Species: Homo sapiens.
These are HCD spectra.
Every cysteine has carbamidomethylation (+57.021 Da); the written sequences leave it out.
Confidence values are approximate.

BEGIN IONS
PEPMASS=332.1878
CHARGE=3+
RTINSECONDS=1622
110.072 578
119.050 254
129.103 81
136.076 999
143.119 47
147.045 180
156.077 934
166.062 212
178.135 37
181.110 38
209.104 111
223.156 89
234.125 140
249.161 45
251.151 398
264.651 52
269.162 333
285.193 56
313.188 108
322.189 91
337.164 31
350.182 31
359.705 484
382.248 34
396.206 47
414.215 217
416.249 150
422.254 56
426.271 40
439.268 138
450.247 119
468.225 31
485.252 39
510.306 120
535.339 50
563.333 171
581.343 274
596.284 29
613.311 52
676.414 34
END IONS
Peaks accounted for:
- y1 +H, 156.077
- y2 +I, 269.162
- y3 +I, 382.248
- y4 +G, 439.268
- y5 +A, 510.306
- y6 +A, 581.343
- y7(2+) +H, 359.705
- y8(2+) +I, 416.249
- b3 +YIH, 414.215
- b4 +A, 485.252
- b6 +AG, 613.311
- y2-H2O, 251.151
- b3-H2O, 396.206
- b4-H2O(2+), 234.125
- a2, 249.161
- internal-HA-CO, 181.110
- internal-HA, 209.104
- internal-AAGI, 313.188
- internal-IHA, 322.189
- internal-HAAG, 337.164
- imm H, 110.072
- imm Y, 136.076
Candidate: YIHAAGIIH
Confidence: almost certain
Share of listed intensity explained: 77%
Protein: Mitogen-activated protein kinase 12 (MAPK12, P53778)
Protein positions: 143-151
Protein's organism: Homo sapiens